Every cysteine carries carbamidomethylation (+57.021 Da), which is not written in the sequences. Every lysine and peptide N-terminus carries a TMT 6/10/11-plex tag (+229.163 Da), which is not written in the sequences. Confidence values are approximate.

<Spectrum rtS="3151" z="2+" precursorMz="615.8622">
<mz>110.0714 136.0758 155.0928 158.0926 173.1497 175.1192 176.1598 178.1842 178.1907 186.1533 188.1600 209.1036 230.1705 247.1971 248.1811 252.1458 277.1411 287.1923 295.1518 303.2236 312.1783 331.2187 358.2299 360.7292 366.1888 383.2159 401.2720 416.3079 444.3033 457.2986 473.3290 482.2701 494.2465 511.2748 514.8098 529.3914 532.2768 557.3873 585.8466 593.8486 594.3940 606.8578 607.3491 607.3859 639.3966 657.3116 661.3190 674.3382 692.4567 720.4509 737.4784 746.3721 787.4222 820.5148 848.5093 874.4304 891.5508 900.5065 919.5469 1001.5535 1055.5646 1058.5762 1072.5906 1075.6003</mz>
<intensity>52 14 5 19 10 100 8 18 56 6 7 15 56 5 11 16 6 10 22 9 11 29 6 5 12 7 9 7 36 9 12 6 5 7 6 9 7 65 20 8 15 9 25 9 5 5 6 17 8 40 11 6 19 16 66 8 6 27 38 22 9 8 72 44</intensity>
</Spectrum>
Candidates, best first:
1) TLLYQAHR [very strong]
PTMs: only the fixed ones; Molecular formula: C53[13C]4H92N15[15N]O14; Matched intensity: 62%; Backbone bonds with an ion: 7 of 7; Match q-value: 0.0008; Protein match: Neutral alpha-glucosidase AB (GANAB, Q14697); Position in protein: 713-720; Species: Homo sapiens; Neutral mass: 1229.710 Da; Peptide ends: one end was not made by the enzyme
Marked peaks:
mz,ion
110.07,imm(H)
136.08,imm(Y)
158.09,y1-NH3
175.12,y1
209.10,internal AH
230.17,intact tag
295.15,y2-NH3
303.22,a1
312.18,y2
331.22,b1
366.19,y3-NH3
383.22,y3
416.31,a2
444.30,b2
494.25,y4-NH3
511.27,y4
529.39,a3
557.39,b3
606.86,precursor-H2O++
607.35,precursor-NH3++
657.31,y5-NH3
674.34,y5
692.46,a4
720.45,b4
787.42,y6
820.51,a5
848.51,b5
891.55,a6
900.51,y7
919.55,b6

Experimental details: The sample was sourced from Homo sapiens. Digestion protease: trypsin. Which instrument and fragmentation? Q Exactive and HCD.